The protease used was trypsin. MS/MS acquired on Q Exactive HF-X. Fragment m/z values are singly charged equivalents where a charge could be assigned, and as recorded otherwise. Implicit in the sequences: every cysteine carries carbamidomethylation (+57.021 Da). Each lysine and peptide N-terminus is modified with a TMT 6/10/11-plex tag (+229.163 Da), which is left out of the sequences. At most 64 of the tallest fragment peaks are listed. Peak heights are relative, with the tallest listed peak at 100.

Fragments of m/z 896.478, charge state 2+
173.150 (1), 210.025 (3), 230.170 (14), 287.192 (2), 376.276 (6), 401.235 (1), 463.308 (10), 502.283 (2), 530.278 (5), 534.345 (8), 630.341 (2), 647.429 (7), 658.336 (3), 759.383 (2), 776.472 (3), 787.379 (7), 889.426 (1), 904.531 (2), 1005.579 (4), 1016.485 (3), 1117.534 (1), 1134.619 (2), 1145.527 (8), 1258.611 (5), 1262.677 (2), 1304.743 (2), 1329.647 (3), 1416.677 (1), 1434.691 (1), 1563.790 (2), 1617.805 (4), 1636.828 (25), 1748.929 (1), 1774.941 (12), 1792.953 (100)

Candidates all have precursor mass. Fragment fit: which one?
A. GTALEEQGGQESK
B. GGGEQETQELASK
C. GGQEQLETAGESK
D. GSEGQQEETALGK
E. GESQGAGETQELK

GGGEQETQELASK, choice B.

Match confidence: 99%
Explained peaks: 376.276 y1 +K, 463.308 y2 +S, 534.345 y3 +A, 647.429 y4 +L, 776.472 y5 +E, 904.531 y6 +Q, 1005.579 y7 +T, 1134.619 y8 +E, 1262.677 y9 +Q, 287.192 b1 +G, 401.235 b3 +GG, 530.278 b4 +E, 658.336 b5 +Q, 787.379 b6 +E, 1016.485 b8 +TQ, 1145.527 b9 +E, 1258.611 b10 +L, 1329.647 b11 +A, 1416.677 b12 +S, 502.283 a4, 630.341 a5, 759.383 a6, 1117.534 a9, 230.170 cleaved tag